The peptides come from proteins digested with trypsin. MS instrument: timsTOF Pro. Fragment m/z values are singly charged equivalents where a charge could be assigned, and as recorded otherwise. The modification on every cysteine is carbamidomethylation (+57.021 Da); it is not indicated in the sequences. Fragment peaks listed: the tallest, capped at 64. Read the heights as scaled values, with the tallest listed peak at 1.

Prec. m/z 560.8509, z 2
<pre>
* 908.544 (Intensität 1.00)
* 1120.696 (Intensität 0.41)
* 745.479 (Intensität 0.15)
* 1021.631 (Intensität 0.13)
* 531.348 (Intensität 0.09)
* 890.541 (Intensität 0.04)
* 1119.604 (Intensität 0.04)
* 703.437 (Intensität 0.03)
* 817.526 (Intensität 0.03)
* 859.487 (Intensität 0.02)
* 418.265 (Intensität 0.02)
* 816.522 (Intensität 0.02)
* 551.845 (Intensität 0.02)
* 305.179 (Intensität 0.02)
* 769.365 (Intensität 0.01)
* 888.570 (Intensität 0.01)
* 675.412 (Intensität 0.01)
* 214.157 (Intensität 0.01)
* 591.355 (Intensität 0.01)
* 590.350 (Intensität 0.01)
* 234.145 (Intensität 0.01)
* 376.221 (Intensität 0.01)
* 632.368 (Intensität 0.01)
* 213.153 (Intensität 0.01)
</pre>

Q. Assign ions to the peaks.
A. 234.145 y2 +SK; 305.179 y3 +A; 418.265 y4 +L; 531.348 y5 +L; 745.479 y6 +K[hydroxyisobutyryl]; 908.544 y7 +Y; 1021.631 y8 +I; 376.221 b3 +VIY; 590.350 b4 +K[hydroxyisobutyryl]; 703.437 b5 +L; 816.522 b6 +L; 890.541 y7-H2O; 551.845 prec-H2O++; 1120.696 prec

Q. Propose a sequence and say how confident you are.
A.
* VIYK[hydroxyisobutyryl]LLASK, 0.90

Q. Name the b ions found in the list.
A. b3, b4, b5 and b6.

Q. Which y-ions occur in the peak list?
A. y2, y3, y4, y5, y6, y7 and y8.